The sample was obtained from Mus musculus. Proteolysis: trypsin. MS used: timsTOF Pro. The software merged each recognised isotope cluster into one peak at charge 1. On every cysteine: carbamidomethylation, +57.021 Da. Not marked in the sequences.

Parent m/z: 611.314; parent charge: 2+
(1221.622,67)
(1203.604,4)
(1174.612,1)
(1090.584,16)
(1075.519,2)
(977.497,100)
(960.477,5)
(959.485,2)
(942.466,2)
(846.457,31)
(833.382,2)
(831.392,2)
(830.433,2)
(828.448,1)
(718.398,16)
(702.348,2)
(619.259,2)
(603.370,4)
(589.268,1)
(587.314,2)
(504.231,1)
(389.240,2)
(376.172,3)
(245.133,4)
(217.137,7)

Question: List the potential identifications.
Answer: MIMQDK[+86.0368]LEK [90%]

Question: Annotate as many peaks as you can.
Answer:
217.137 a2
245.133 b2
376.172 b3
389.240 y3
504.231 b4
589.268 MQDK[+86.0368] internal
603.370 y4
619.259 b5
718.398 y5
828.448 y6-H2O
833.382 b6
846.457 y6
959.485 y7-H2O
960.477 y7-NH3
977.497 y7
1075.519 b8
1090.584 y8
1221.622 precursor